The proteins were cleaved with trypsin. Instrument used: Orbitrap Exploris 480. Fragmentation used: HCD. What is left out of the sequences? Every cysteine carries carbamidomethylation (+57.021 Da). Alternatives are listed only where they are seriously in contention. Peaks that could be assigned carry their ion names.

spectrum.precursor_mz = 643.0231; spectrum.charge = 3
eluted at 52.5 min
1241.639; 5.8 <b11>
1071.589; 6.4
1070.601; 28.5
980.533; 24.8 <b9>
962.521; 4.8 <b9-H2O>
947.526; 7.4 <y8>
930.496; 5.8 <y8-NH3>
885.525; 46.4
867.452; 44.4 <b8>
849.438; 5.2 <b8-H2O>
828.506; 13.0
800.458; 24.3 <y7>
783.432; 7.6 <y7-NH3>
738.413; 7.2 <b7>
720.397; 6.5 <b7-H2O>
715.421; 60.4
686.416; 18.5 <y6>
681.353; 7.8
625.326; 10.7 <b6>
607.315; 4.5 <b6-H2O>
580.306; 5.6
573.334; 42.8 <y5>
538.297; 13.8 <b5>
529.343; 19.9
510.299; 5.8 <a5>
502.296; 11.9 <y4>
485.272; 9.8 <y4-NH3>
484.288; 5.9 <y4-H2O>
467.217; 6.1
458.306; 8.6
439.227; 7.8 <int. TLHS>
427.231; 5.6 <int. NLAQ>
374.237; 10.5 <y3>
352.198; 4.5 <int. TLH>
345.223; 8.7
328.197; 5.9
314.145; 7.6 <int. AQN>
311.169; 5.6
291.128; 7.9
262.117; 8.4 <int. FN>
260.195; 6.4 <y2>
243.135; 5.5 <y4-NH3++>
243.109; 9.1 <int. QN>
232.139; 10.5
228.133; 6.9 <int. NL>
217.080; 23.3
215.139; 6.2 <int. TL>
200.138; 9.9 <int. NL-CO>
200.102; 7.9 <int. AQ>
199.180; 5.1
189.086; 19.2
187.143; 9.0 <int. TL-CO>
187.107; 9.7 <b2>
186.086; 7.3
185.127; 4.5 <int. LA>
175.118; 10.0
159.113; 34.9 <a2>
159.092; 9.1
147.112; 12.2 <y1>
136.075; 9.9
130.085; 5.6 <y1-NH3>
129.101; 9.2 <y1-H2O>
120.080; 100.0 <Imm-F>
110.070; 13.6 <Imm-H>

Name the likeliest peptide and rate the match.
SVTLHSLELFNLAQNLK
Chance of being right: 0.99
Probable second peptide in the scan: SEGQGIWALLGR, charge 2, m/z 643.84; its peaks: y1 175.118, b2 217.080, y2 232.139, y3 345.223, y4 458.306, y5 529.343, y6 715.421, y7 828.506, y8 885.525, y10 1070.601